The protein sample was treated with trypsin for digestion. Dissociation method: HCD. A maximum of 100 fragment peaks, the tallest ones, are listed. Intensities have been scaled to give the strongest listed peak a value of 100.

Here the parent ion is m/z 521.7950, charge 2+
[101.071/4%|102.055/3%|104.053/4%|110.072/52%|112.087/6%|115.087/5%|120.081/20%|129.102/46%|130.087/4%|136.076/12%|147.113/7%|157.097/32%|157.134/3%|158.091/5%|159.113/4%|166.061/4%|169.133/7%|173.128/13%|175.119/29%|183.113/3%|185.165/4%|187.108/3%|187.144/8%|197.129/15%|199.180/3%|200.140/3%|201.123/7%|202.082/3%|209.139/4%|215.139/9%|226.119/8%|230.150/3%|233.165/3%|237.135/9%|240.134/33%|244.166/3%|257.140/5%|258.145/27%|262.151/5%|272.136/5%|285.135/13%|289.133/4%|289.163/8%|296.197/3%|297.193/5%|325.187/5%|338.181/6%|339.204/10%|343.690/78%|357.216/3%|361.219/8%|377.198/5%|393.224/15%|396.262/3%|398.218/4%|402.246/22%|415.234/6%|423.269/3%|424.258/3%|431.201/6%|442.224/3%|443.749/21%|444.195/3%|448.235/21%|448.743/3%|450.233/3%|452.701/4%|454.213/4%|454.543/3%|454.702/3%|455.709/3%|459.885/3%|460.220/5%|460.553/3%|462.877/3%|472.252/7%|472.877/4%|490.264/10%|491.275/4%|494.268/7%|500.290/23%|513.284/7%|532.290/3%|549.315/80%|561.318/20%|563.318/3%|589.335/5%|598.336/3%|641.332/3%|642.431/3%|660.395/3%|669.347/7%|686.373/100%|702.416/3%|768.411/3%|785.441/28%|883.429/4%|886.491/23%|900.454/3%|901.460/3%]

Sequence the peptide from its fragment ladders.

The uncharged mass of the precursor at m/z 521.7950 (2+) is 1041.575 Da.

y series, reading in from the C-terminus, initial value water plus a proton (19.018):
y1 175.119: +156.101 = R
y2 289.163: +114.044 = N
y3 402.246: +113.083 = L/I
y4 549.315: +147.069 = F
y5 686.373: +137.058 = H
y6 785.441: +99.068 = V
y7 886.491: +101.050 = T
MH+ - last y ion: 156.09 = a gap that fits R, or G + V (order open)

Here is the b series, read from the N-terminus and starting from a proton (1.007):
b 157.097: +156.090 = a gap that fits R, or G + V (order open)
b 258.145: +101.048 = T
b 357.216: +99.071 = V
b 494.268: +137.052 = H

Putting the steps together: [gap 156.090]TVHFLNR. This is not a full sequence. Mass does not tell L from I, so L stands for either.

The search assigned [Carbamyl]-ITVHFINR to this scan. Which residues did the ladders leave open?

- [Carbamyl]-I: calculated 156.090, observed 156.090
The peptide's calculated mass is 1041.572 Da.

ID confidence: near certain
Fragment assignments:
- y5, 686.373
- y4, 549.315
- y5++, 343.690
- H immonium, 110.072
- a1, 129.102
- b2-H2O, 240.134
- b1, 157.097
- y1, 175.119
- y6, 785.441
- b2, 258.145
- y7, 886.491
- y3, 402.246
- y7++, 443.749
- F immonium, 120.081
- y6++, 393.224
- internal TV-CO, 173.128
- internal HF, 285.135
- b3-H2O, 339.204
- internal VH, 237.135
- y2, 289.163
- b4, 494.268
- p-NH3++, 513.284
- internal TV, 201.123
- y5-NH3, 669.347
- internal TVH, 338.181
- R-NH3 immonium, 112.087
- internal HF-CO, 257.140
- y2-NH3, 272.136
- y1-NH3, 158.091
- internal HFI, 398.218
- internal VH-CO, 209.139
- y6-NH3, 768.411
- a2, 230.150
- y4-NH3, 532.290
- b3, 357.216
- internal TV-H2O, 183.113